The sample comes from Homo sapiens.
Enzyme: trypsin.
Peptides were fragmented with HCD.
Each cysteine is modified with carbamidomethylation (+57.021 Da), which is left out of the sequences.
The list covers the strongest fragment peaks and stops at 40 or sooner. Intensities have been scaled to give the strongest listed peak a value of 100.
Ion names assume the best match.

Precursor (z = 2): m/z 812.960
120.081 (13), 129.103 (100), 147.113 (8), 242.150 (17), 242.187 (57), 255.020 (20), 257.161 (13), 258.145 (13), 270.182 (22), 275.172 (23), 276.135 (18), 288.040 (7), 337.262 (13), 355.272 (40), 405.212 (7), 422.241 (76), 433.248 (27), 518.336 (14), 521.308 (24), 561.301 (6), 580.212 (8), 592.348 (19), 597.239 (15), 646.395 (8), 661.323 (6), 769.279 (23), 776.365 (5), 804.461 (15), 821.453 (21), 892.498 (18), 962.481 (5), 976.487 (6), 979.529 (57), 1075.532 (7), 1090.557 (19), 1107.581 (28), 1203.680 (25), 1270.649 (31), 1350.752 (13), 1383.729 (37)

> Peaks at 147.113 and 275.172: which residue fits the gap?
The observed gap, 128.059, agrees with the residue mass of glutamine (Q), 128.059.

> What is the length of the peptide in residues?
Number of residues: 14.

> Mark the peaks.
y(1) 147.113
y(2) 275.172
y(3) 422.241
y(4) 521.308
y(5) 592.348
y(7) 821.453
y(8) 892.498
y(9) 979.529
y(10) 1107.581
y(11) 1270.649
y(12) 1383.729
b(2) 242.187
b(3) 355.272
b(4) 518.336
b(5) 646.395
b(7) 804.461
b(11) 1203.680
b(12) 1350.752
y(1)-H2O 129.103
y(2)-H2O 257.161
y(2)-NH3 258.145
y(3)-NH3 405.212
y(10)-NH3 1090.557
b(3)-H2O 337.262
FQ internal 276.135
Imm-F 120.081

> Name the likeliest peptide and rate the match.
LKLYQSATQAVFQK, 99%

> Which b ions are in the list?
b2, b3, b4, b5, b7, b11 and b12.